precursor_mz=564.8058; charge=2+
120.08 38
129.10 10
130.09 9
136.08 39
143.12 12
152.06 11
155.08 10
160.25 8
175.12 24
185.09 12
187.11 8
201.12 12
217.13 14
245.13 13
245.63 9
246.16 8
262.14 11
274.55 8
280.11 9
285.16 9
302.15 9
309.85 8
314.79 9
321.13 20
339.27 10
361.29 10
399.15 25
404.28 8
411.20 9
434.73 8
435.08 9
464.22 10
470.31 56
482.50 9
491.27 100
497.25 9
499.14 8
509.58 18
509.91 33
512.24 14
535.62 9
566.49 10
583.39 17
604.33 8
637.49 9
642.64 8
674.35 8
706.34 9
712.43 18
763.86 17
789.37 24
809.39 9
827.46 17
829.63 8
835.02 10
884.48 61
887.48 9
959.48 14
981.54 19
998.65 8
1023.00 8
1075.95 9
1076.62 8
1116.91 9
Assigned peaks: 120.08 -> Imm-F | 175.12 -> y1 | 217.13 -> a2 | 245.13 -> b2 | 302.15 -> b3 | 399.15 -> PGDE internal | 470.31 -> y4 | 491.27 -> y9^2+ | 512.24 -> PGDEI internal | 583.39 -> y5 | 712.43 -> y6 | 827.46 -> y7 | 884.48 -> y8 | 981.54 -> y9
Ranked matches:
1. FPGDEIPVVR, very high, 99%
Precursor error: -0.4 ppm; From protein: Elongation factor Tu (CHLRE_06g259150v5, A0A2K3DML6); Residues: 211-220

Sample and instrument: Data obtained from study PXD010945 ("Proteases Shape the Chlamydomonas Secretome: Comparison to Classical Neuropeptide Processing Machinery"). organism=Chlamydomonas reinhardtii. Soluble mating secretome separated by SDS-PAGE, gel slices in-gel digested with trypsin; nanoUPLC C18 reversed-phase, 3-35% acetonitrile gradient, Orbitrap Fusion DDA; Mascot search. Recorded for this sample: material: soluble secretome of mating gametes; extract: SDS-PAGE gel slice, tryptic digest. Peptides were produced with trypsin as the protease. Source instrument: Orbitrap Fusion.